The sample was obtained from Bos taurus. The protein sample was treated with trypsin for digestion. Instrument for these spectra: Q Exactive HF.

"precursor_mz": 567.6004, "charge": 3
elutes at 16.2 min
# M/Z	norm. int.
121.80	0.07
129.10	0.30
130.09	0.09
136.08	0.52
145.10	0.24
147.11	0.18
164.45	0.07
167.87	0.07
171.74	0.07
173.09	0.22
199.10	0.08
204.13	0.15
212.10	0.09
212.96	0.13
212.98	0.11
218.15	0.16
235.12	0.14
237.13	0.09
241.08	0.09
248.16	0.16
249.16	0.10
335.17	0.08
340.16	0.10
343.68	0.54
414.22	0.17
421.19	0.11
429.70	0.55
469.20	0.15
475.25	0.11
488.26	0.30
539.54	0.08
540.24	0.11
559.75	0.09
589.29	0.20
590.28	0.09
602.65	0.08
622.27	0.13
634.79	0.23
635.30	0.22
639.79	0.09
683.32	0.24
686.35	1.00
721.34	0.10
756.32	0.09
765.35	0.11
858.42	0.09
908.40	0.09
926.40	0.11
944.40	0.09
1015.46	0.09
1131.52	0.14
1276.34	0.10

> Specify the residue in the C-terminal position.
Lysine, i.e. K.

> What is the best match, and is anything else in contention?
* ATYPHADSTAPNQEAK (99%)

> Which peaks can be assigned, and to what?
147.11: y1, 218.15: y2, 475.25: y4, 589.29: y5, 686.35: y6, 343.68: y6++, 858.42: y8, 1131.52: y11, 634.79: y12++, 683.32: y13++, 173.09: b2, 756.32: b7, 944.40: b9, 1015.46: b10, 129.10: y1-H2O, 130.09: y1-NH3, 335.17: y6-NH3++, 926.40: b9-H2O, 145.10: a2, 212.10: internal PN, 235.12: internal PH, 340.16: internal PNQ, 469.20: internal PNQE, 540.24: internal PNQEA, 136.08: Y immonium

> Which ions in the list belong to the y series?
y1, y2, y4, y5, y6, y8, y11, y12 and y13.

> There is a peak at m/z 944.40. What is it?
At m/z 944.40: b9, corresponding to the first 9 residues (ATYPHADST), charge 1+.

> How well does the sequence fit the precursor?
Theoretical m/z = 567.6007, thus error = -0.5 ppm.